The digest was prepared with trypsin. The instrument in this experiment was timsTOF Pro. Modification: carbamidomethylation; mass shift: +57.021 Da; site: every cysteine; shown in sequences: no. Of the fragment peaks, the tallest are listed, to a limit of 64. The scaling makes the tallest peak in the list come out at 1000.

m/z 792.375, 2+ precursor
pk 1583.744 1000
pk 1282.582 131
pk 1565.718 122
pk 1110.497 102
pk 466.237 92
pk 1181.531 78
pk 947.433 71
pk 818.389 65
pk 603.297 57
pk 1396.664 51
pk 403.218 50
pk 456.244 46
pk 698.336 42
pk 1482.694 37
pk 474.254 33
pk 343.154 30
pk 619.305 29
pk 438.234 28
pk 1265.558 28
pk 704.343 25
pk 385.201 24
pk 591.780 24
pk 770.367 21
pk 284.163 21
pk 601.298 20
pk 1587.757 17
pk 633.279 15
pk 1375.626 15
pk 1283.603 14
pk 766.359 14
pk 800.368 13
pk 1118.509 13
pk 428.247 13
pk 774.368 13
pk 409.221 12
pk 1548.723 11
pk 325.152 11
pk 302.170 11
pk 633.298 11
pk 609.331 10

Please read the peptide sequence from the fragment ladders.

Precursor at m/z 792.375 and 2+, hence neutral mass 1582.735 Da.

y series, reading in from the C-terminus, initial value water plus a proton (19.018):
y(n) 409.221: +390.203 = residues not identified by this step
y(n) 466.237: +57.016 = G
y(n) 603.297: +137.060 = H
y(n) 704.343: +101.046 = T
y(n) 818.389: +114.046 = N
y(n) 947.433: +129.044 = E
y(n) 1110.497: +163.064 = Y
y(n) 1181.531: +71.034 = A
y(n) 1282.582: +101.051 = T
y(n) 1482.694: +200.112 = possibly L/I + S, or T + V (order not shown)
Taking the last y ion from MH+ leaves 101.05 = T

b ions, from the N-terminus, starting at a proton (1.007):
b(n) 302.170: +301.163 = residues not identified by this step
b(n) 403.218: +101.048 = T
b(n) 474.254: +71.036 = A
b(n) 766.359: +292.105 = possibly E + Y (order not shown)
b(n) 1118.509: +352.150 = residues not identified by this step

Result: T[200.112]TAYENTHG[390.203], incomplete where a mass is shown.

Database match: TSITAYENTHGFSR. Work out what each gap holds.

- SI: calculated 200.116, observed 200.112
- FSR: calculated 390.202, observed 390.203
The whole peptide comes to 1582.738 Da, against 1582.735 measured.

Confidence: 99%
Peak assignments: 1583.744 p, 1282.582 y11, 1110.497 y9, 466.237 y4, 1181.531 y10, 947.433 y8, 818.389 y7, 603.297 y5, 403.218 b4, 456.244 b5-H2O, 698.336 y12^2+, 1482.694 y13, 474.254 b5, 619.305 b6-H2O, 1265.558 y11-NH3, 704.343 y6, 385.201 b4-H2O, 284.163 b3-H2O, 633.279 y11-NH3^2+, 766.359 b7, 800.368 y7-H2O, 1118.509 b10, 409.221 y3, 302.170 b3